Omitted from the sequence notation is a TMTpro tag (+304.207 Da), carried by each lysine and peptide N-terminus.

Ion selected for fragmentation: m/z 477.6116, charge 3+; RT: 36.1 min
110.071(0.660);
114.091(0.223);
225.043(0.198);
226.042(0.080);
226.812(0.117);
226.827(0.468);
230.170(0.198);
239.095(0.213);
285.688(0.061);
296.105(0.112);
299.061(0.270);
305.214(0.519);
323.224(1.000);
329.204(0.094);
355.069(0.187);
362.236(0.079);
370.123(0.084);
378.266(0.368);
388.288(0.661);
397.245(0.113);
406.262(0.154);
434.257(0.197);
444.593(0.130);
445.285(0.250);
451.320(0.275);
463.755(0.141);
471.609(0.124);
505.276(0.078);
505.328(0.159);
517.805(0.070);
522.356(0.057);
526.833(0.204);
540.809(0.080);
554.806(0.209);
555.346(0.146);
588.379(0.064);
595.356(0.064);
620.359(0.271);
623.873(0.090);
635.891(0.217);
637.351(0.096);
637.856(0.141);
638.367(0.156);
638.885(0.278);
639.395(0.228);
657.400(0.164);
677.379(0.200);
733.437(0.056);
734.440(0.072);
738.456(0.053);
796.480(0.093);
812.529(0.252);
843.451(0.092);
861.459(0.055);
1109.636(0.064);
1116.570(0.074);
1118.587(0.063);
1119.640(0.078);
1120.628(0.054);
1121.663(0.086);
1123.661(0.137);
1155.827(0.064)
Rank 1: TVDGPS(-h2o)HK [good]
PTMs: dehydration on S6; Calculated monoisotopic mass: 1429.8175 Da; Precursor mass error: -3.1 ppm; Measured neutral mass: 1429.813 Da; Order taken from the database: none
Peaks accounted for:
| m/z | ion |
|---|---|
| 110.071 | imm H |
| 305.214 | tag ion |
| 329.204 | y3 2+ |
| 378.266 | a1 |
| 406.262 | b1 |
| 451.320 | y1 |
| 463.755 | y6 2+ |
| 471.609 | precursor-H2O 3+ |
| 505.328 | b2 |
| 588.379 | y2 |
| 620.359 | b3 |
| 639.395 | y3-H2O |
| 657.400 | y3 |
| 677.379 | b4 |
| 843.451 | b6 |

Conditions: Digestion protease: trypsin. Instrument used: Orbitrap Fusion Lumos.